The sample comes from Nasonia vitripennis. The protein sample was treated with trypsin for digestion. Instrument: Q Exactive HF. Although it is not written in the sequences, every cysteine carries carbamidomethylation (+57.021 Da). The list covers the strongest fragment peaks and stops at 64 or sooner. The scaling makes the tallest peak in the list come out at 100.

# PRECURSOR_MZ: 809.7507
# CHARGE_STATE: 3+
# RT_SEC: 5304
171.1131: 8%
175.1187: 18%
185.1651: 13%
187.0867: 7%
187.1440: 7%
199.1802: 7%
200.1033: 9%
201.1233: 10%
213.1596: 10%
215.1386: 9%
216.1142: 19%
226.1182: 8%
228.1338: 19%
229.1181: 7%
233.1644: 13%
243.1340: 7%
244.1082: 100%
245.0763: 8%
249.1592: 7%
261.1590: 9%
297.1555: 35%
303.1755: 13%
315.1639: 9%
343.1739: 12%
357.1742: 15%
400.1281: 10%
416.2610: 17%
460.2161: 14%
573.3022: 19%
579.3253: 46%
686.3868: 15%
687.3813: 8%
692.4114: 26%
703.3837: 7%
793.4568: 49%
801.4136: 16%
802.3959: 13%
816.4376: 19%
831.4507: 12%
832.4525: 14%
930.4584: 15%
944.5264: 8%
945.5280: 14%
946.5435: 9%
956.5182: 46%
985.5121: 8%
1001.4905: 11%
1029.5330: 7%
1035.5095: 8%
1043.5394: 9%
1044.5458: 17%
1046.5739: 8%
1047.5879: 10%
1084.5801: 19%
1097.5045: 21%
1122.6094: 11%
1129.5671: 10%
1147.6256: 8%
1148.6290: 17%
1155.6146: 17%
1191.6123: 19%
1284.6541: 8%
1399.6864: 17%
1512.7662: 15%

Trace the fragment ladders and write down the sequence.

Precursor (3+) at m/z 809.7507: neutral mass 2426.230 Da.

The y ions, taken from the C-terminus, build up from water plus a proton (19.018):
y1 175.1187: +156.1009 = R
y2 303.1755: +128.0568 = Q
y3 416.2610: +113.0855 = L/I
y4 579.3253: +163.0643 = Y
y5 692.4114: +113.0861 = L/I
y6 793.4568: +101.0454 = T
y7 956.5182: +163.0614 = Y
y8 1084.5801: +128.0619 = Q
y9 1155.6146: +71.0345 = A
y10 1284.6541: +129.0395 = E
y11 1399.6864: +115.0323 = D
y12 1512.7662: +113.0798 = L/I
What remains between the final y ion and the whole peptide (MH+)? 914.47 = an unresolved gap

Reading the b ions from the N-terminus, with a proton (1.007) as the start:
b2 244.1082: +243.1009 = possibly D + Q, or E + N, or G + W
b3 343.1739: +99.0657 = V
b ion 802.3959: +459.2220 = an unresolved gap

Joining the ladders at b 802.3959 and y 1512.7662: 113.08 = L/I

Result: [243.1009]V[459.2220]LLDEAQYTLYLQR, incomplete where a mass is shown. Each L may be isoleucine.

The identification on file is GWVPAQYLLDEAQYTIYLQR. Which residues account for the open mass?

GW accounts for the 243.1009 gap (calc. 243.101).
PAQY accounts for the 459.2220 gap (calc. 459.212).
Peptide mass: 2426.227 Da (calculated).

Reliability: 0.99
Peak identities: b2 at 244.1082; y6 at 793.4568; y4 at 579.3253; y7 at 956.5182; internal PAQ at 297.1555; y5 at 692.4114; y8 at 1084.5801; internal PAQYL at 573.3022; a2 at 216.1142; y1 at 175.1187; y9 at 1155.6146; y11 at 1399.6864; y3 at 416.2610; y12 at 1512.7662; internal PAQYLL at 686.3868; internal PAQY at 460.2161; b7 at 802.3959; y2 at 303.1755; b3 at 343.1739; internal LD-28 at 201.1233; internal AQ at 200.1033; internal TI at 215.1386; y10 at 1284.6541; internal DE at 245.0763; y16-18(2+) at 985.5121; internal LD at 229.1181; internal TI-28 at 187.1440
Another precursor seems to contribute: INSLFDIWIDVQR (2+), giving b2 at 228.1338; b3 at 315.1639; y6 at 816.4376; y8 at 1044.5458; y9 at 1191.6123